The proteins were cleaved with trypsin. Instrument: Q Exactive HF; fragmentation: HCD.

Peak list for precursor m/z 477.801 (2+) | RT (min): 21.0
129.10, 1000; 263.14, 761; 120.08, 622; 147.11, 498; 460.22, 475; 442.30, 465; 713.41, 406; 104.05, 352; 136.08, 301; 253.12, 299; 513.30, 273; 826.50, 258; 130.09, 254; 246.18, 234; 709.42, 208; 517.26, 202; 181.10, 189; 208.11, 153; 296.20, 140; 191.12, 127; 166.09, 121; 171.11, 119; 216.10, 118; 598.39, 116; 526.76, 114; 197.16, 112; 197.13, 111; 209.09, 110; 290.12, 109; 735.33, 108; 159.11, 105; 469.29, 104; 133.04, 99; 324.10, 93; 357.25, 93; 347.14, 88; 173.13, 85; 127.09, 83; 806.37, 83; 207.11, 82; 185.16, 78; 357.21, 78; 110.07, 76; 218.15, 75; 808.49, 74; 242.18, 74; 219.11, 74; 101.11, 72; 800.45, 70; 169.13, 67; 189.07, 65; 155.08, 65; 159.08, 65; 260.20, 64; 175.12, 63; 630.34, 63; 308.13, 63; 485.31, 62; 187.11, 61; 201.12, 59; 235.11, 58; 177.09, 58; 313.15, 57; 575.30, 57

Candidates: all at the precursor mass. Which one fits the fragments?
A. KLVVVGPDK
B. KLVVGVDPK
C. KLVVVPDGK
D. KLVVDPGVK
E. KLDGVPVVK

Result: E, KLDGVPVVK. Matching the b and y ions to the spectrum gives 6 for A, 6 for B, 6 for C, 8 for D and 11 for E.

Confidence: secure, 99%
Fragment ions: y1 147.11 | y2 246.18 | y4 442.30 | y6 598.39 | y7 713.41 | y8 826.50 | b2 242.18 | b3 357.21 | b5 513.30 | b7 709.42 | b8 808.49 | y1-H2O 129.10 | y1-NH3 130.09 | a1 101.11 | a5 485.31 | precursor-NH3^2+ 469.29 | int. VPV 296.20